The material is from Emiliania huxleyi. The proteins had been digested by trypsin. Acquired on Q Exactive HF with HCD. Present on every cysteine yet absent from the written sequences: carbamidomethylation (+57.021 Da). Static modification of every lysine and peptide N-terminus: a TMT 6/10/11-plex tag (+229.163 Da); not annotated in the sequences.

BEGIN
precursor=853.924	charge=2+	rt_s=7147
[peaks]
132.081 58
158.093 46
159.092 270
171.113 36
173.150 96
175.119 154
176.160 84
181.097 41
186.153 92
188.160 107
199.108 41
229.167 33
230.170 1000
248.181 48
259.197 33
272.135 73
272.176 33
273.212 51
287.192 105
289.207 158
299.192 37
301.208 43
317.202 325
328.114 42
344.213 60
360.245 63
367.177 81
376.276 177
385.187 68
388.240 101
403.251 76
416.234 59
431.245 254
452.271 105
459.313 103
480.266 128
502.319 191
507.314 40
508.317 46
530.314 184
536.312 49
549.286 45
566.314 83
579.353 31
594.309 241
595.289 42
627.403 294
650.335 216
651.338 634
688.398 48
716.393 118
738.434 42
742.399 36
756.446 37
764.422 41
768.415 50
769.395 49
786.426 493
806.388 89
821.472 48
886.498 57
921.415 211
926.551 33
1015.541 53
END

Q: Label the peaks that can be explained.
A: 175.119 [y1 +R], 786.426 [y6], 317.202 [b1 +S], 480.266 [b2 +Y], 594.309 [b3 +N], 806.388 [b5 +PD], 921.415 [b6 +D], 158.093 [y1-NH3], 272.135 [y2-NH3], 768.415 [y6-H2O], 769.395 [y6-NH3], 289.207 [a1], 452.271 [a2], 566.314 [a3], 328.114 [internal-PDD], 367.177 [internal-PTW-H2O], 385.187 [internal-PTW], 159.092 [imm W], 230.170 [cleaved tag]

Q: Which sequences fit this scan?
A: SYNPDDPTWLNR
Estimated confidence: 99%

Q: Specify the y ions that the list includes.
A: y1 and y6.

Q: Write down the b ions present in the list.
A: b1, b2, b3, b5 and b6.

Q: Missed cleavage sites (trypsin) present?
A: Zero.

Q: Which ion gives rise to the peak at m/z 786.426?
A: m/z 786.426, ion y6, the last 6 residues (PTWLNR), charge 1+.